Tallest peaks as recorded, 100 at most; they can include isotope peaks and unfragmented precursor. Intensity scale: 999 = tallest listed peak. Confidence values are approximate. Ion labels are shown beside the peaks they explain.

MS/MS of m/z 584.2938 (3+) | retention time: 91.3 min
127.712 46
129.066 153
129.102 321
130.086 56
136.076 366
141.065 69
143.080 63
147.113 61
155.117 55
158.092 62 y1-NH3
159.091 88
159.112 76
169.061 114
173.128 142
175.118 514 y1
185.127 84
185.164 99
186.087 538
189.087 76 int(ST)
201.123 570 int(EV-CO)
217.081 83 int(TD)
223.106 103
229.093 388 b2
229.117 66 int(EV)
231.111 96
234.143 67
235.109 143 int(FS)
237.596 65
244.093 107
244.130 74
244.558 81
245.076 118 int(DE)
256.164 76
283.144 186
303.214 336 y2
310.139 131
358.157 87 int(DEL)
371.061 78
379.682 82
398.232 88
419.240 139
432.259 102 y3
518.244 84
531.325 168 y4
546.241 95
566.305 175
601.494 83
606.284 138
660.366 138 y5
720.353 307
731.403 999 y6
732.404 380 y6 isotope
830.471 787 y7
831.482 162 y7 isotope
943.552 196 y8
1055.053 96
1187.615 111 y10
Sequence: [+43.0058]-GQFSTDELVAEVEKR
Conf.: 99%
Close rivals: none
Modified residues: carbamylation on the N-terminus; Formula: C74H119N21O28; Mass error: +3.6 ppm; Share of listed intensity explained: 54%; Neutral mass: 1749.860 Da; Order taken from the database: G1-Q2, F3-T5, D6-E7

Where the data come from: Sample organism: Homo sapiens. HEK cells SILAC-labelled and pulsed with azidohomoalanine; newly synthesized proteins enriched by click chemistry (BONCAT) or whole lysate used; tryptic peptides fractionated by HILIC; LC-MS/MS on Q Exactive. The sample: material: cultured cells; fraction: HILIC fraction 12. Digestion was done with trypsin. Fragmentation mode: HCD.